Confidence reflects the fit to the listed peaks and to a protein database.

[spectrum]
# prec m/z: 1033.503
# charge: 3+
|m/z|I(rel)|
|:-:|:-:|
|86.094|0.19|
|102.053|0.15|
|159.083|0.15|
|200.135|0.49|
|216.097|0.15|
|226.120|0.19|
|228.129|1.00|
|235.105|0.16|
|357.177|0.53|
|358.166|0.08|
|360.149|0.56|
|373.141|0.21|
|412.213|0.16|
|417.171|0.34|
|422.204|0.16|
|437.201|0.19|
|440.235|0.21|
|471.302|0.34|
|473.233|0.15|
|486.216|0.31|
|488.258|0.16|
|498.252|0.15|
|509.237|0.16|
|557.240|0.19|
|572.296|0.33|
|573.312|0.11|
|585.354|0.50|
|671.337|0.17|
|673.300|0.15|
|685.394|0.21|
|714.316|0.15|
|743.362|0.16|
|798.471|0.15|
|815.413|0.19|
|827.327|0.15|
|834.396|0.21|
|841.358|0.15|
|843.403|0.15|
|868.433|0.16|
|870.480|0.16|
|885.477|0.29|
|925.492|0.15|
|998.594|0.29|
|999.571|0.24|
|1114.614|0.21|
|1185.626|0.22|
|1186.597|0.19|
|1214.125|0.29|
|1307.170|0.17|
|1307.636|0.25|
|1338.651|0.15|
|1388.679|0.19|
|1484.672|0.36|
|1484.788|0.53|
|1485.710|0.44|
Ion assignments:
- 471.302: y4
- 585.354: y5 +N
- 798.471: y7 +NV
- 885.477: y8 +S
- 843.403: y16(2+)
- 1214.125: y23(2+)
- 1307.170: y24(2+) +W
- 357.177: b3 +NIE
- 486.216: b4 +E
- 834.396: y16-H2O(2+)
- 685.394: int(PFDLVI)
- 86.094: imm(L/I)
Leading candidate: NIEEWGPFDLVIGGSPC[+57.0215]NDLSNVNPARK [good]
Modified residues: carbamidomethylation on C17
Molecular formula: C135H208N38O44S
Matched intensity: 25%
Backbone bonds with an ion: 8 of 27
From protein: DNA (cytosine-5)-methyltransferase 3B (DNMT3B, Q9UBC3)
Location: 635-662
Order taken from the database: N1-E3, G6-I12, G13-L20, N22-V23, P25-K28

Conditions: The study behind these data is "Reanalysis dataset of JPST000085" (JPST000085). The sample was prepared from Homo sapiens. Digestion of the proteins employed trypsin. Instrument = TripleTOF 5600.